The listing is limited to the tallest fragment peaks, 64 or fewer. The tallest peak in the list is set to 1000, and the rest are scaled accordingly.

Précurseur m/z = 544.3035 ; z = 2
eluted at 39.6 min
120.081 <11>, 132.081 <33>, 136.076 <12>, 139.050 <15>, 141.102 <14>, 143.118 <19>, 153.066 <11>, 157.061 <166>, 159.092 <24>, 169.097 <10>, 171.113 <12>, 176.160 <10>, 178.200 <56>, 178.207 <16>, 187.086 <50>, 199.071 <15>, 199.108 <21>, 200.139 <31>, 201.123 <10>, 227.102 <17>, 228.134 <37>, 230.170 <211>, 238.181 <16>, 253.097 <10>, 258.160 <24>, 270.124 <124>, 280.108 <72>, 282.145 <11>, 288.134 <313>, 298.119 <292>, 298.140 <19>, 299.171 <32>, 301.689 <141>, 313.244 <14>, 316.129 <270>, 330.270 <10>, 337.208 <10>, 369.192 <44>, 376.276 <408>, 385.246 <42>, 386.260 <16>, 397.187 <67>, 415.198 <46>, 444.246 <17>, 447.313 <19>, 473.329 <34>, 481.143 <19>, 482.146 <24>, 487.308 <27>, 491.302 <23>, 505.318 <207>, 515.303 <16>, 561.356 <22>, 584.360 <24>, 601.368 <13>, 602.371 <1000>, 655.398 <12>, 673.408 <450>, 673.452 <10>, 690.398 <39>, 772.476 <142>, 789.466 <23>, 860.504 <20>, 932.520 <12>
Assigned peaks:
141.102: int AP-CO
143.118: int VA-CO
159.092: W immonium
169.097: int AP
171.113: int VA
199.108: int PE-CO
227.102: int PE
230.170: whole tag
288.134: a2+
298.119: b2-H2O+
298.140: int APE
316.129: b2+
337.208: y4++
376.276: y1+
397.187: b3-H2O+
415.198: b3+
487.308: y2-H2O+
505.318: y2+
584.360: y3-H2O+
602.371: y3+
655.398: y4-H2O+
673.408: y4+
772.476: y5+
Top candidate: EWVAPEK[TMT6plex] - 99%
Mods: a TMT 6/10/11-plex tag on K7 | Molecular formula: C48[13C]4H79N10[15N]O14 | Calculated mass: 1086.5913 Da | Protein's organism: Mus musculus | Neutral mass: 1086.592 Da

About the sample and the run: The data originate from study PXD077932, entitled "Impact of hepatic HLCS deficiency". The sample comes from Mus musculus. The sample: run type: fraction series; material: liver; genotype: Hlcs floxed; time: 24 h fasted; tmt mix: eGFP-injected control and iCre-injected Hlcs liver knockout; fraction: 10. The digesting enzyme was trypsin. The instrument in this experiment was Orbitrap Fusion Lumos; ions were fragmented by HCD.